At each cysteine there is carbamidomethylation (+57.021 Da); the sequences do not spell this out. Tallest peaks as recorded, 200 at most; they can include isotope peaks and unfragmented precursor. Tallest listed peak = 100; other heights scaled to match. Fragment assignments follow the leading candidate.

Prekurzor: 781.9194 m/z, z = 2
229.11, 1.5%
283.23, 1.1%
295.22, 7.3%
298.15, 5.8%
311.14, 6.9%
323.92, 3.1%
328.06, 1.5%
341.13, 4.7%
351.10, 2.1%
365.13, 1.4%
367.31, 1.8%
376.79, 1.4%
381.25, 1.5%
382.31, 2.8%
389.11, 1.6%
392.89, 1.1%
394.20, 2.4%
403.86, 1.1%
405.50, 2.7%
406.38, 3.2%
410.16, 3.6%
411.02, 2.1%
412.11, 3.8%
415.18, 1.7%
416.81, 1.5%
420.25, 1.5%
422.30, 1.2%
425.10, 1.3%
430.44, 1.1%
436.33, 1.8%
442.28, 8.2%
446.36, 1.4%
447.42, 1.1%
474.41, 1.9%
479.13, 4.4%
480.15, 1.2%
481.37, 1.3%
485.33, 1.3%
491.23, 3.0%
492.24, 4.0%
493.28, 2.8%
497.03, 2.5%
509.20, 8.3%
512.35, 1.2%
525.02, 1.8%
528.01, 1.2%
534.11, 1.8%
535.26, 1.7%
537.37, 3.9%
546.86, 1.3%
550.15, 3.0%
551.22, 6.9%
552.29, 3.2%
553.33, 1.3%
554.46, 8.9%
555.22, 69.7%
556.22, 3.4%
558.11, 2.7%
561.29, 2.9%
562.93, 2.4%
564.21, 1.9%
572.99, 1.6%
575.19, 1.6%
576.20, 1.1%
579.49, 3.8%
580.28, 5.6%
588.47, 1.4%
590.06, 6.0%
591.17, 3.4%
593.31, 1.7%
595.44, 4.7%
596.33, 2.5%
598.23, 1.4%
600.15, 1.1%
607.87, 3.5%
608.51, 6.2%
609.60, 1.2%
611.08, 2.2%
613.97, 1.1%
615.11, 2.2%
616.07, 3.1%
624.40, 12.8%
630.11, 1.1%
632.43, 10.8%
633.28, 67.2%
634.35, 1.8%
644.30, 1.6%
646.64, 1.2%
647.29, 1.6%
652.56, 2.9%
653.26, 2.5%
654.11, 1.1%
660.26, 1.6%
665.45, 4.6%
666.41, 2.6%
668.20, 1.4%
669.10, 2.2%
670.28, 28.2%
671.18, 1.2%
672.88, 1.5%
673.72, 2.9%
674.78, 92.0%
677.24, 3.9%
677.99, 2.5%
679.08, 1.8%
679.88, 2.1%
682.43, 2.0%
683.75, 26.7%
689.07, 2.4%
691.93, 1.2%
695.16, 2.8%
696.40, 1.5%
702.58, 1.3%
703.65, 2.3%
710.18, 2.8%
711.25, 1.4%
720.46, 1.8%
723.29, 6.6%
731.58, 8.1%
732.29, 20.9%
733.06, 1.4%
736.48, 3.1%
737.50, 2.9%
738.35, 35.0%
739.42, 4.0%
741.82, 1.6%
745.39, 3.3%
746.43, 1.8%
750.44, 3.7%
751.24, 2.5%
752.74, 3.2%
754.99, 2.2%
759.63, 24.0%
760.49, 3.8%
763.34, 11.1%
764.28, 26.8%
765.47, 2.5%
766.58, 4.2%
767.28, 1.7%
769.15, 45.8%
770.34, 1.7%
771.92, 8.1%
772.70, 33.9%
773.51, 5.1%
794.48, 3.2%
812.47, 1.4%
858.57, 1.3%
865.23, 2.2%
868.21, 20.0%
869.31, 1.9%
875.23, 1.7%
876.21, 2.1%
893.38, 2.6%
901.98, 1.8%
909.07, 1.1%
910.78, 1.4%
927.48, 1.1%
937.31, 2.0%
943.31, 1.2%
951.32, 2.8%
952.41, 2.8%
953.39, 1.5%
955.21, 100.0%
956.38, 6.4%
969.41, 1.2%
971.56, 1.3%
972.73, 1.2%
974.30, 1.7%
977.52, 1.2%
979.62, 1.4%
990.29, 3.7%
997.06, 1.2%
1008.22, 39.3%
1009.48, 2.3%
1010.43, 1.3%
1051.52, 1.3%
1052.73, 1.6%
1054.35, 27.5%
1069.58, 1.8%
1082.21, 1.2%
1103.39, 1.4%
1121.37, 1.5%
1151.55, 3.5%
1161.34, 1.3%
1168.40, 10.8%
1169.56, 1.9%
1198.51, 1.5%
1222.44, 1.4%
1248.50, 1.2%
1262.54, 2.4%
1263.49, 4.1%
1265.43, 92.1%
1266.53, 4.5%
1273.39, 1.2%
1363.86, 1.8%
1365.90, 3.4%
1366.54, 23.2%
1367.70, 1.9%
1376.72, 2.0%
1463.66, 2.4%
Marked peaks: y2 = 341.13; y3 = 442.28; y4 = 555.22; y5 = 670.28; y6 = 769.15; y7 = 868.21; y8 = 955.21; y9 = 1054.35; y10 = 1168.40; y11 = 1265.43; y11^2+ = 633.28; y12 = 1366.54; y12^2+ = 683.75; y13 = 1463.66; y13^2+ = 732.29; b3 = 298.15; b5 = 509.20; b7 = 695.16; b9 = 893.38; b10 = 1008.22; y2-NH3 = 323.92; y8-H2O = 937.31; y11-H2O^2+ = 624.40; y12-H2O^2+ = 674.78; b6-H2O = 590.06; b7-H2O = 677.24; b9-NH3 = 876.21; b10-H2O = 990.29; p-H2O^2+ = 772.70; y4 iso1 = 556.22; y5 iso1 = 671.18; y6 iso1 = 770.34; y7 iso1 = 869.31; y8 iso1 = 956.38; y10 iso1 = 1169.56; y11 iso1 = 1266.53; y12 iso1 = 1367.70
Possible sequences:
  VPTPNVSVVDLTCR[Label:13C(6)]: 0.99
PTMs: a heavy SILAC label on R14
Calculated monoisotopic mass: 1561.8230 Da
Observed mass: 1561.824 Da

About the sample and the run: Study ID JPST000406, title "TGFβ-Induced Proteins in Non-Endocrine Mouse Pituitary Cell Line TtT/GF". Source species: Mus musculus. The sample: strain: TtT/GF; material: cultured cells; silac mix: vehicle (light) and TGFβ (heavy); fraction: fraction 7. The proteins underwent trypsin digestion. Acquired on LTQ Orbitrap. Low-resolution MS/MS; allow 0.5 m/z on fragment masses.